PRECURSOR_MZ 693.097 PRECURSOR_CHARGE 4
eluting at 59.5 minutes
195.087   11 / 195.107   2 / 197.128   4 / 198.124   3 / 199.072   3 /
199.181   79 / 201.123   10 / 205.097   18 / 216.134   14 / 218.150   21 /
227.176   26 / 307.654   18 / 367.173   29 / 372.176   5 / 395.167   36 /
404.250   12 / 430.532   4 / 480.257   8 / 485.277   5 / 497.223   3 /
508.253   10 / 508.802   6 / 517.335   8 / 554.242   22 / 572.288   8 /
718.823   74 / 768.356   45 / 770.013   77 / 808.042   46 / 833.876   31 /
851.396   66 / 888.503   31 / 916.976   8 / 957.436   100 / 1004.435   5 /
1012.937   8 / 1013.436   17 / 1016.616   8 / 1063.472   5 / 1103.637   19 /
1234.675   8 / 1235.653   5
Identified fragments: 218.150 is y2; 404.250 is y4; 517.335 is y5; 888.503 is y8; 508.802 is y9^2+; 1103.637 is y10; 1234.675 is y11; 307.654 is b5^2+; 372.176 is b6^2+; 497.223 is b8^2+; 554.242 is b9^2+; 718.823 is b12^2+; 768.356 is b13^2+; 833.876 is b14^2+; 201.123 is y2-17
Shortlist: {"RGREDESYNISEVMSKEEILSVAK": 0.99}
Molecular formula: C116H193N33O43S
Theoretical neutral mass: 2768.3651 Da
Explained intensity: 34%
Order not shown by the fragments: R1-D5, S7-Y8, I10-E12, E17-I19, S21-V22, A23-K24

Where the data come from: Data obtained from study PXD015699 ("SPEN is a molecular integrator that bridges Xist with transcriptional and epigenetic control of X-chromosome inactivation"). Organism: Mus musculus. Conditions of this sample: material: nuclear extract; extract: GFP-trap immunoprecipitate. Proteins were cut into peptides with trypsin. Note that the data were acquired on Q Exactive HF-X with HCD fragmentation.